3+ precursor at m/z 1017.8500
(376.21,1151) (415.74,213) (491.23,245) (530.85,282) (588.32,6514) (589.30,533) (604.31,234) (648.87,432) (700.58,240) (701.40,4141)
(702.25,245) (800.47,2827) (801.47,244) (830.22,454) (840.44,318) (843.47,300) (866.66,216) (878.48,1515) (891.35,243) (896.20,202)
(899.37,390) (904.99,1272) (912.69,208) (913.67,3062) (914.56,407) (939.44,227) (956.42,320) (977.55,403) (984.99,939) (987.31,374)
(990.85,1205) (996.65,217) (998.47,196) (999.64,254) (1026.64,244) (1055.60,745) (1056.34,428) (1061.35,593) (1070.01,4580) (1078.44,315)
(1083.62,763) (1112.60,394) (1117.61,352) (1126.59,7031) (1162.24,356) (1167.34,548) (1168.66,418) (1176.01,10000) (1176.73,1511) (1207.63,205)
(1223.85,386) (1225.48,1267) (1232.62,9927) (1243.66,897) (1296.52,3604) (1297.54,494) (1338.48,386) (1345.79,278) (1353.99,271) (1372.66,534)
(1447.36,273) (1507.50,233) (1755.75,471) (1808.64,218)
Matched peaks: 376.21 y1, 415.74 b5(2+), 588.32 y3, 589.30 y3 isotope, 648.87 b9(2+), 701.40 y4, 702.25 y4 isotope, 800.47 y5, 801.47 y5 isotope, 830.22 b5, 840.44 b13(2+), 878.48 y14(2+), 904.99 b14(2+), 913.67 y6, 914.56 y6 isotope, 984.99 b15(2+), 1026.64 y7, 1070.01 b17(2+), 1078.44 b7, 1083.62 y8, 1117.61 b18-H2O(2+), 1126.59 b18(2+), 1176.01 b19(2+), 1225.48 b8, 1232.62 b20(2+), 1243.66 y9, 1296.52 b9, 1297.54 b9 isotope, 1338.48 b22(2+), 1372.66 y10, 1755.75 y14, 1808.64 b14
Possible peptides:
#1 (+229.16)-TC(+57.02)SHDFTFAPTGQEC(+57.02)GLLVIPDK(+229.16) | 99%
Modified residues: a TMT 6/10/11-plex tag on the N-terminus, carbamidomethylation on C2, carbamidomethylation on C15 and a TMT 6/10/11-plex tag on K23
Elemental formula: C129[13C]8H213N31[15N]2O41S2
Calculated mass: 3050.5247 Da
Bonds covered: 13 of 22
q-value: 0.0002
Organism: Homo sapiens
Precursor neutral mass: 3050.528 Da

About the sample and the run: The sample is from Homo sapiens. Recorded for this sample: run type: fraction series; strain: Jurkat; material: cells; health: T-cell acute lymphoblastic leukemia cell line; time: 4 hours; tmt channels: vehicle (DMSO) x3, ALV1 1 µM, ALV2 1 µM; fraction: 1. Enzymatic digestion was performed using trypsin. Acquisition: CID on Orbitrap Fusion Lumos. MS2 resolution: low (0.5 m/z tolerance).